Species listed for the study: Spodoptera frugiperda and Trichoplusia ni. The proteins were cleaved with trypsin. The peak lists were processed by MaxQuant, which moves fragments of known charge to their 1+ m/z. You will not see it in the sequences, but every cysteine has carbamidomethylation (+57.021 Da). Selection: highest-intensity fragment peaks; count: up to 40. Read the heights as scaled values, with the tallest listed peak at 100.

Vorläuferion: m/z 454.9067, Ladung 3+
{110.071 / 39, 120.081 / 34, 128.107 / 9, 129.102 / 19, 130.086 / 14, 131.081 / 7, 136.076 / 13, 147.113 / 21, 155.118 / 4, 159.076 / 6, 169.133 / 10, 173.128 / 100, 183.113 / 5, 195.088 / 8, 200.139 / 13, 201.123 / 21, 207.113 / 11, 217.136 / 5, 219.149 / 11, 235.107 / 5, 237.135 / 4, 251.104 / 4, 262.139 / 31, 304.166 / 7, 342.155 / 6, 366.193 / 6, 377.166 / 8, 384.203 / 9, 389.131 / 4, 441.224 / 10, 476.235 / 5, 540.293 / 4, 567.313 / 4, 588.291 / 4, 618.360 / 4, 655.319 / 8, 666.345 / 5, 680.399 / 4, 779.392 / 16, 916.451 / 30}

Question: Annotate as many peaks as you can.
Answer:
147.11 → y1+ +K
262.14 → y2+ +D
377.17 → y3+ +D
476.24 → y4+ +V
779.39 → y7+ +GFV
916.45 → y8+ +H
201.12 → b2+ +SI
129.10 → y1-H2O+
130.09 → y1-NH3+
183.11 → b2-H2O+
173.13 → a2+
195.09 → internal HG
237.14 → internal VH
304.17 → internal GFV
342.16 → internal HGF
384.20 → internal FVH
441.22 → internal FVHG
110.07 → imm(H)
120.08 → imm(F)

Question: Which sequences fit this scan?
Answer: SIFVHGFVVDDK (99%)

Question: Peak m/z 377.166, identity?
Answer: The annotation at m/z 377.166 is y3+, which stands for the last 3 residues (DDK), charge 1+.

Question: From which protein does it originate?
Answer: isoleucine--tRNA ligase (SFRICE_011310, A0A2H1VX30, Spodoptera frugiperda), residues 623 to 634; number of other genes with the same peptide: 2.

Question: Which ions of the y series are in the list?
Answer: y1, y2, y3, y4, y7 and y8.

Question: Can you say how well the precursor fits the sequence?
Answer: m/z calculated: 454.9066. Resulting error: +0.2 ppm.